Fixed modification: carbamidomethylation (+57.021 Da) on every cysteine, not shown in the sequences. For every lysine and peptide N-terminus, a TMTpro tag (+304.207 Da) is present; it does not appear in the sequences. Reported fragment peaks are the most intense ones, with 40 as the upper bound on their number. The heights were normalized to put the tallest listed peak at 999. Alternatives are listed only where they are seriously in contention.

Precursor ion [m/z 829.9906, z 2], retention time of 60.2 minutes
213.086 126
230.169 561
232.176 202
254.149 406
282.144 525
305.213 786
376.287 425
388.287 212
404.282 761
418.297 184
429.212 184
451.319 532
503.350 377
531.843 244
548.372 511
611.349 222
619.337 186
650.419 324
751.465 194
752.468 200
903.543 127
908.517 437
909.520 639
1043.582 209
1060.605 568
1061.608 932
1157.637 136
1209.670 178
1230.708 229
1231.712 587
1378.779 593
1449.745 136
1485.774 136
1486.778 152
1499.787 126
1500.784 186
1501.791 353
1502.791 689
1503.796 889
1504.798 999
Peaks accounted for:
451.319,y1 +K
611.349,y2 +C
908.517,y5 +PSI
404.282,b1 +V
503.350,b2 +V
650.419,b3 +F
751.465,b4 +T
376.287,a1
305.213,cleaved tag
Sequences that fit: {"VVFTPSICK": 0.99}
Monoisotopic mass: 1657.9722 Da
Share of listed intensity explained: 26%
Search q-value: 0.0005
Protein: Latent-transforming growth factor beta-binding protein 1 (LTBP1, Q14766)
Residues the ladder does not order: P5-I7

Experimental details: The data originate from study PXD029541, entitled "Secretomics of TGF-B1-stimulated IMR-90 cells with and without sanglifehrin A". This sample is of Homo sapiens origin. Experimental condition: strain: IMR-90; material: lung fibroblast culture supernatant (secretome); method: TMT multiplexed, Orbitrap Fusion Lumos; extract: tryptic peptides. Protein cleavage by trypsin.